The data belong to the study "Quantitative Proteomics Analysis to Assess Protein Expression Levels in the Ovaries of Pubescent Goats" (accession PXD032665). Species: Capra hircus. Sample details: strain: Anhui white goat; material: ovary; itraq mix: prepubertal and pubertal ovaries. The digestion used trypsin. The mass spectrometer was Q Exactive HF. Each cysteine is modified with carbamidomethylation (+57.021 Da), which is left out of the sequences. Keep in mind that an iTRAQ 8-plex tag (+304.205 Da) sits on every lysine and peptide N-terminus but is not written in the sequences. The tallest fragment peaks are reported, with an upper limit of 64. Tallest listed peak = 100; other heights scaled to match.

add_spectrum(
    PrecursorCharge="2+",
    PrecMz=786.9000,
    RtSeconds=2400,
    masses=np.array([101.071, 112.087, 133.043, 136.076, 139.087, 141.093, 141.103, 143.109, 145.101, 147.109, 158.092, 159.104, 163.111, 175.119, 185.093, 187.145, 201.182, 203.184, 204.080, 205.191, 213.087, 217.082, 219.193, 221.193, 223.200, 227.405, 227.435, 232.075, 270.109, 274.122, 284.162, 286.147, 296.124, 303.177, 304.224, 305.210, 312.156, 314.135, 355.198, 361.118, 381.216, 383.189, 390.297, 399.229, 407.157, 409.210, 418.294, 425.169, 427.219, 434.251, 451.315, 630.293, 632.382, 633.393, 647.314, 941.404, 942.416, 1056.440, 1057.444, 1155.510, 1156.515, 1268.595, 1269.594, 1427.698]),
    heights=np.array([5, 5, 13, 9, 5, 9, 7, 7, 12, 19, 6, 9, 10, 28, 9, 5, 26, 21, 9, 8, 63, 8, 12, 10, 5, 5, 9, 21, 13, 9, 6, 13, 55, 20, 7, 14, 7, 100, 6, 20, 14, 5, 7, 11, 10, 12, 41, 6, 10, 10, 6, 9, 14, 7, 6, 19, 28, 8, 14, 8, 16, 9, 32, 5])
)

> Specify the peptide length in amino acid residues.
Residues: 11.

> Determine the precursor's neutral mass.
1571.785 Da, from (m/z − 1.00728) × 2.

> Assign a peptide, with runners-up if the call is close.
LVDMYSAGEQR
Estimated probability: 99%

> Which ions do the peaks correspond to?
{"b1": 418.29, "y1": 175.12, "y2": 303.18, "y8": 941.40, "b3": 632.38, "y2-NH3": 286.15, "y6-NH3": 630.29, "Imm-Y": 136.08, "y10": 1155.51, "y9": 1056.44, "a1": 390.30, "y6": 647.31, "y1-NH3": 158.09, "Imm-R-NH3": 112.09, "Imm-Q": 101.07}

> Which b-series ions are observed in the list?
b1 and b3.

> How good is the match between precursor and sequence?
Referenced to the computed m/z of 786.9033, the error is -4.2 ppm.

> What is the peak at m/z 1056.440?
The peak at m/z 1056.440 is assigned to y9, which represents the last 9 residues (DMYSAGEQR), charge 1+.